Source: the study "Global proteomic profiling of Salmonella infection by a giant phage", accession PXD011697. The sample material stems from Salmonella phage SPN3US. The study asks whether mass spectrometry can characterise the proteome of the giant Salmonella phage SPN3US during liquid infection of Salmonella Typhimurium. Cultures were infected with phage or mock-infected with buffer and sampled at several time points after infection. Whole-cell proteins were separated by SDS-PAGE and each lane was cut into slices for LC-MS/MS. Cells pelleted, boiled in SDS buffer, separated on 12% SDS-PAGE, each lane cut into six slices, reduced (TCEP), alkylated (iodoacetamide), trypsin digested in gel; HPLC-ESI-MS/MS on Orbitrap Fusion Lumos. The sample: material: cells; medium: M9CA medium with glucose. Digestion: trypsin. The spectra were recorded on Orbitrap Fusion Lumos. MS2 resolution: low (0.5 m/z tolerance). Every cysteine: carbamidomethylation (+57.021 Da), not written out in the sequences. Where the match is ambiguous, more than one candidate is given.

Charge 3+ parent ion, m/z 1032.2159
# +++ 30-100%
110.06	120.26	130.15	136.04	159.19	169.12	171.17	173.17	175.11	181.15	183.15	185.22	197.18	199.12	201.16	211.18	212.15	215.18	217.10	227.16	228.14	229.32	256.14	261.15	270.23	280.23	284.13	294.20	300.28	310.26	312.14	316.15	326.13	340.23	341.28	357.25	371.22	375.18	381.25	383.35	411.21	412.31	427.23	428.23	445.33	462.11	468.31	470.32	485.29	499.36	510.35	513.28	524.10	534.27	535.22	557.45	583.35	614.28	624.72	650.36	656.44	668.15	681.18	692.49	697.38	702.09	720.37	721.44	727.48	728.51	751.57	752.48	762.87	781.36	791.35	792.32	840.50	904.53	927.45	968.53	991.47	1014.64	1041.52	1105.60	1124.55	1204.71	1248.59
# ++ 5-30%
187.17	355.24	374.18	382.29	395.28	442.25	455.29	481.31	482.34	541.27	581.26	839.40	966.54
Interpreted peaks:
159.19 imm W
175.11 y1+
217.10 b2+
256.14 y2-H2O+
534.27 y4+
720.37 y6+
791.35 y7+
792.32 y7+ iso1
904.53 y8+
968.53 b9+
991.47 y9+
1105.60 y10+
1124.55 b10+
1204.71 y11+
Candidate peptides:
  ESIDPIEAIRPAWLTPTVNSIAADLM(ox)VR, confident
Mods: oxidation on M26; Calculated mass: 3093.6169 Da; Precursor mass error: +2.9 ppm; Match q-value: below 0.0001; Precursor neutral mass: 3093.626 Da